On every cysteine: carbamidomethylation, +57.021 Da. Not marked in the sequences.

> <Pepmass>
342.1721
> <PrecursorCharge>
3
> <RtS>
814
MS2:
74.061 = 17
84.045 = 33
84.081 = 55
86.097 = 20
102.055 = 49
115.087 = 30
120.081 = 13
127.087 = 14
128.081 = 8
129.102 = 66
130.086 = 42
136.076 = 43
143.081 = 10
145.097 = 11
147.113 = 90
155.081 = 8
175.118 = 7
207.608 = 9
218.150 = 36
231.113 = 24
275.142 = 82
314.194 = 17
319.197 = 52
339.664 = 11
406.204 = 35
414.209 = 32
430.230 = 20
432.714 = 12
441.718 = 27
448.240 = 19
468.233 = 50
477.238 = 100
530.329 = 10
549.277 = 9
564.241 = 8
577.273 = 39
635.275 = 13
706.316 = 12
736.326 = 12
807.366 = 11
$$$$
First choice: AARDYETAK (confidence 0.99)
Modified residues: none; Formula: C43H69N13O16; Theoretical neutral mass: 1023.4985 Da; Explained intensity: 75%; Bond coverage: 7 of 8; From protein: Double-stranded RNA-specific adenosine deaminase (ADAR, P55265); Observed mass: 1023.494 Da; Residues whose order the peaks leave open: R3-D4
Assignments: 74.061 y1^2 | 84.045 imm(E-18) | 84.081 imm(K-17) | 102.055 imm(E) | 115.087 a2 | 129.102 y1-18 | 130.086 y1-17 | 136.076 imm(Y) | 143.081 b2 | 147.113 y1 | 207.608 b4^2 | 218.150 y2 | 319.197 y3 | 414.209 b4 | 430.230 y4-18 | 432.714 y7-18^2 | 441.718 y7^2 | 448.240 y4 | 468.233 y8-18^2 | 477.238 y8^2 | 549.277 a5 | 564.241 internal RDYE | 577.273 b5 | 706.316 b6 | 807.366 b7

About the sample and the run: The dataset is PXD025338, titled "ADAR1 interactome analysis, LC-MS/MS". Sample organism: Homo sapiens. Recorded for this sample: strain: HEK-293T; material: cells. Digestion enzyme: trypsin. Spectra were recorded on Q Exactive using HCD fragmentation.